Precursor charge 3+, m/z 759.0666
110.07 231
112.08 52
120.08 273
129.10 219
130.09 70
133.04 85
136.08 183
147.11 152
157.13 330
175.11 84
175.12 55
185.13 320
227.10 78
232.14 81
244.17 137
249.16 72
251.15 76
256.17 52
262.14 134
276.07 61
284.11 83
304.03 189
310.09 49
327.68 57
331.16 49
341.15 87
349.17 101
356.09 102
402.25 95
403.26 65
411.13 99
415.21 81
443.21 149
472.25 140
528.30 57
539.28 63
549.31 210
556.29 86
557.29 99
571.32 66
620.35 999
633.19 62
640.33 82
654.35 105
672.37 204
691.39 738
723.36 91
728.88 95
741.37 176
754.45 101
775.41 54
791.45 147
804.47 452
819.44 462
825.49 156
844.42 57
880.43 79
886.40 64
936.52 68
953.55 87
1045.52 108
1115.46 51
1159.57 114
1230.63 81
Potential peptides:
* RSIDVTFPENYQATHLAGKK 99%
Mods: none | Error: +1.0 ppm | Intensity explained: 37% | Organism: Helicobacter cinaedi
Ions assigned: 110.07 -> immonium H; 120.08 -> immonium F; 129.10 -> y1-H2O; 130.09 -> y1-NH3; 136.08 -> immonium Y; 147.11 -> y1; 327.68 -> b6-H2O++; 341.15 -> int(PEN); 403.26 -> y4; 472.25 -> b4; 571.32 -> b5; 640.33 -> y17+++; 654.35 -> b6-H2O; 672.37 -> b6; 728.88 -> y13++; 754.45 -> y7; 791.45 -> a7; 819.44 -> b7; 825.49 -> y8; 844.42 -> y15-NH3++; 880.43 -> b15++; 936.52 -> y9-NH3; 953.55 -> y9; 1045.52 -> b9; 1159.57 -> b10

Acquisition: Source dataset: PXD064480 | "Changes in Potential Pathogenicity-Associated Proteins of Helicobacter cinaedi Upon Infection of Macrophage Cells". The sample was sourced from Helicobacter cinaedi CCUG 18818 = ATCC BAA-847. The digest was prepared with trypsin. Run on Q Exactive HF.